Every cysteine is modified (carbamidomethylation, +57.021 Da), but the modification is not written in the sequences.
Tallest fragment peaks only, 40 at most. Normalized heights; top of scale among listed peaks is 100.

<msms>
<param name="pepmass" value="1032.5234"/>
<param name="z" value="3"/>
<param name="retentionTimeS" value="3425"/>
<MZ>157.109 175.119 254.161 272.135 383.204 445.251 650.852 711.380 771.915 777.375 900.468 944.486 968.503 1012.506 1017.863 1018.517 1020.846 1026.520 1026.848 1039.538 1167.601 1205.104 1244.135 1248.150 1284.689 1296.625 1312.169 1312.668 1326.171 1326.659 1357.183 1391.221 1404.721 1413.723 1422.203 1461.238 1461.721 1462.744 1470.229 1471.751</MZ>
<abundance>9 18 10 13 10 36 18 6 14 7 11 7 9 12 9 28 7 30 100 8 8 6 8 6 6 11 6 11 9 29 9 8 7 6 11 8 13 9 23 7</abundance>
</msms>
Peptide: RPEQVTWAAQEQELESLREQLEGVNR (0.99)
Mods: none | Chemical formula: C131H211N41O46 | Theoretical neutral mass: 3094.5432 Da | Matched intensity: 70% | Bond coverage: 14 of 25 | Source protein: Coiled-coil domain-containing protein 22 (CCDC22, O60826)
Interpreted peaks:
175.12: y1
445.25: y4
944.49: y8
650.85: y11++
771.92: y13++
900.47: y15++
1357.18: y23++
1470.23: y25++
254.16: b2
383.20: b3
711.38: b6
968.50: b8
1039.54: b9
1167.60: b10
1296.63: b11
777.38: b13++
1205.10: b20++
1326.17: b22++
1461.24: b25++
157.11: y1-H2O
272.14: y2-NH3
1461.72: y25-NH3++
1026.52: parent-H2O+++
1026.85: parent-NH3+++

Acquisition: Taxonomy: Homo sapiens. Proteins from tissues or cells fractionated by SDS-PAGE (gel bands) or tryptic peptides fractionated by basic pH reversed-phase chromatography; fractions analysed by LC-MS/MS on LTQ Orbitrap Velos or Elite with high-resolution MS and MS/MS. Sample conditions: clinical group: histologically normal; time: fetal; material: heart; extract: basic reversed-phase peptide fractionation; method: basic reversed-phase fractionation, LTQ Orbitrap Elite; fraction: 01. The sample was digested using trypsin. Precursors were fragmented using HCD.